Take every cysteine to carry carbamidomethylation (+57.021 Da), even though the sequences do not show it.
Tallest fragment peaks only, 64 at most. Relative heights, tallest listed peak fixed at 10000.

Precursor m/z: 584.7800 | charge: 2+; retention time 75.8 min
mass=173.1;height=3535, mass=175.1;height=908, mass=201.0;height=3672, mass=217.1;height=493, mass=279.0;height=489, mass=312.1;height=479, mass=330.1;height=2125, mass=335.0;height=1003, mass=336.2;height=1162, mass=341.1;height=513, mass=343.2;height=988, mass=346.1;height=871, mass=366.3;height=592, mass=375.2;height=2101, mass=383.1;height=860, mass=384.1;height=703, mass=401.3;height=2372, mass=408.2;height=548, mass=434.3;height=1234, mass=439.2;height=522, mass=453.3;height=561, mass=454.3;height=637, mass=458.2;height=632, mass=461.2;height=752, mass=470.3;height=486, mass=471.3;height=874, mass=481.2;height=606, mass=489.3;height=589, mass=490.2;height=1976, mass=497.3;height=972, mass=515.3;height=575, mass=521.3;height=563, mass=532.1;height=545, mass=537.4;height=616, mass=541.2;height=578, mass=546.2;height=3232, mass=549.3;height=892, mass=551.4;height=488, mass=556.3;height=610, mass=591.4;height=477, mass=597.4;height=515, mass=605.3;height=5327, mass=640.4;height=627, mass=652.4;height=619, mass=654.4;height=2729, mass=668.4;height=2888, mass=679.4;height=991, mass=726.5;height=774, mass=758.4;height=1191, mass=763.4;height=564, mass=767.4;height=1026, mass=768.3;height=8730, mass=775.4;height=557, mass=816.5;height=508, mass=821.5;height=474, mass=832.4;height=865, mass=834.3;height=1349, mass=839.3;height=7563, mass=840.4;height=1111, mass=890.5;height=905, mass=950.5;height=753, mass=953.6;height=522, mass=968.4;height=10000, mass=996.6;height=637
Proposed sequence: SIEAYDDSIR, 0.99
Error: +4.0 ppm | Source protein: Hypothetical_protein_conserved (CGC20_0865, A0A3S7X8W1) | Protein's organism: Leishmania donovani | Observed mass: 1167.545 Da | Residues whose order the peaks leave open: S8-I9
Fragment ions: 173.1: a2 | 175.1: y1 | 201.0: b2 | 312.1: b3-H2O | 330.1: b3 | 375.2: y3 | 383.1: b4-H2O | 401.3: b4 | 490.2: y4 | 541.2: y9++ | 546.2: b5-H2O | 605.3: y5 | 679.4: b6 | 768.3: y6 | 839.3: y7 | 840.4: y7 M+1 | 950.5: y8-H2O | 968.4: y8

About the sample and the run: The analysed material came from Leishmania donovani. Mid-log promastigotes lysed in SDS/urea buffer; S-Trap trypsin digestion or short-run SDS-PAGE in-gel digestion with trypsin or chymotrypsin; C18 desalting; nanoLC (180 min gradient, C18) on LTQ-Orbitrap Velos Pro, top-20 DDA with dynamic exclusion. Sample conditions: strain: HU3; material: promastigote cells; time: mid-logarithmic growth phase; medium: RPMI with 10% fetal bovine serum and hemin. Digestion of the proteins employed trypsin. Instrument: LTQ Orbitrap Velos. Fragment masses are of low resolution, good to about 0.5 m/z.